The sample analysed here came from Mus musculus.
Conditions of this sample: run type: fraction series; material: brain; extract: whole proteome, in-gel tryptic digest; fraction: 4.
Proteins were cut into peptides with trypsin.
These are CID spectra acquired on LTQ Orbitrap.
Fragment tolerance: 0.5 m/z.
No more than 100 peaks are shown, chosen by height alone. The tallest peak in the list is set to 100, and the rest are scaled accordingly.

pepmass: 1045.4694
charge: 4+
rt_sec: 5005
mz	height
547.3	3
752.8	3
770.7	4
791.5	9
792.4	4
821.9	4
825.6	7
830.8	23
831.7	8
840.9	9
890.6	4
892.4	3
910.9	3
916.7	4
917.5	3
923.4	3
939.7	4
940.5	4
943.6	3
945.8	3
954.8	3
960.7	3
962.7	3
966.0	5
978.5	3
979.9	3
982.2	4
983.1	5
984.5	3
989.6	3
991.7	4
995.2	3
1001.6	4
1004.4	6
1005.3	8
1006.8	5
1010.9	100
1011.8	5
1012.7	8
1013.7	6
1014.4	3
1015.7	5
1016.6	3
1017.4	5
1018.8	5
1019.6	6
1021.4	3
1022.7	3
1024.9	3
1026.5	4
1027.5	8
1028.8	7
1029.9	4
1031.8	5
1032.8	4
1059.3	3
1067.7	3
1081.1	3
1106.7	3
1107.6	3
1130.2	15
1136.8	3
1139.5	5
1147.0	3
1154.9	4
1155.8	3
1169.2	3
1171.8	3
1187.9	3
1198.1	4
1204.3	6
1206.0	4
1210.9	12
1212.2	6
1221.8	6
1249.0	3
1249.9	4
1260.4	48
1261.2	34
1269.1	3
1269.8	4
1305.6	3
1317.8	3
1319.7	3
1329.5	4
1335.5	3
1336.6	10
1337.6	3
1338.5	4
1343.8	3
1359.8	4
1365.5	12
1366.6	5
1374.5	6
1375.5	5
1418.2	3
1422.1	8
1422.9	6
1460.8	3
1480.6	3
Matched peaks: 547.3 [y4] | 791.5 [y6 +DE] | 1336.6 [y11] | 830.8 [y14^2 +PLI] | 1260.4 [b21^2] | 840.9 [b21^3] | 1365.5 [b23^2 +PL] | 792.4 [y6 isotope] | 1337.6 [y11 isotope]
Assignment: SC[Carbamidomethyl]IHN[Deamidated]FMATPEFLINDYTHNIPLIDDTDVDENEER (prob. 40%); SC[Carbamidomethyl]IHNFMATPEFLINDYTHN[Deamidated]IPLIDDTDVDENEER (prob. 25%); SC[Carbamidomethyl]IHNFMATPEFLIN[Deamidated]DYTHNIPLIDDTDVDENEER (prob. 15%); none of these (prob. 20%)
These differ only in where the modification sits.
Measured neutral mass: 4177.848 Da